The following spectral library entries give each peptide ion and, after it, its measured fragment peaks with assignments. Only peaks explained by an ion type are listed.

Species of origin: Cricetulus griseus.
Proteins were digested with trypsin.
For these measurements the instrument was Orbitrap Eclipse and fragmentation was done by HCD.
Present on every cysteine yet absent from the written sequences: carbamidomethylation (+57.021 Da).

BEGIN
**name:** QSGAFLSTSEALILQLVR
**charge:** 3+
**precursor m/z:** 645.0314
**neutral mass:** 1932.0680
#m/z	abundance	Annotation
175.12	22.4	y1+
199.07	13.2	b2-NH3+
201.12	12.3	int LS
217.08	8.1	int SE
242.15	11.3	int LQ
274.19	19.1	y2+
276.13	8.6	int GAF
327.13	9.7	b4-NH3+
387.27	21.0	y3+
474.20	11.7	b5-NH3+
515.33	59.4	y4+
604.31	19.9	b6+
628.41	100.0	y5+
741.50	70.3	y6+
854.58	43.8	y7+
925.62	28.8	y8+
1061.48	11.6	b11-H2O+
1079.50	16.1	b11+
1174.58	9.7	b12-H2O+
1192.60	12.1	b12+
END
Conf.: 99%

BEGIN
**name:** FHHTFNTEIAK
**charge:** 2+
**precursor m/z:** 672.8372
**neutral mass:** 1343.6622
#m/z	abundance	Annotation
147.11	21.6	y1+
218.15	31.1	y2+
239.11	9.2	int HT
257.14	20.7	a2+
285.13	100.0	b2+
331.24	8.2	y3+
404.18	14.4	b3-H2O+
422.19	23.5	b3+
498.72	8.6	b8-H2O++
507.73	13.4	b8++
521.77	22.4	y9-H2O++
530.77	37.8	y9++
590.30	6.3	y10-H2O++
599.30	22.5	y10++
663.84	19.4	parent-H2O++
822.44	13.7	y7+
923.48	35.5	y8+
1014.44	20.0	b8+
1042.54	11.6	y9-H2O+
1043.52	7.2	y9-NH3+
1060.54	80.7	y9+
1127.53	7.3	b9+
END
Conf.: 99%

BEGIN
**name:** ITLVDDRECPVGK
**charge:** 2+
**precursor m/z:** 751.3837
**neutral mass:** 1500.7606
#m/z	abundance	Annotation
186.12	19.6	y2-H2O+
187.11	6.7	y2-NH3+
187.14	50.4	a2+
197.13	31.3	b2-H2O+
204.13	100.0	y2+
215.14	64.8	b2+
303.20	9.3	y3+
310.21	68.1	b3-H2O+
328.22	12.5	b3+
400.25	47.7	y4+
480.73	18.7	y8++
551.76	14.4	b9++
560.29	17.5	y5+
587.78	21.5	y10++
644.32	81.8	y11++
694.84	85.1	y12++
742.38	34.3	parent-H2O++
845.43	18.7	y7+
942.48	19.4	b8+
960.46	33.6	y8+
1058.47	7.7	y9-NH3+
1075.48	69.3	y9+
1084.52	12.5	b9-H2O+
1102.52	71.0	b9+
1157.53	8.1	y10-NH3+
1174.55	53.7	y10+
1270.64	37.2	a11+
1287.63	54.8	y11+
1298.63	73.1	b11+
1355.67	26.4	b12+
1388.68	20.0	y12+
END
Conf.: 99%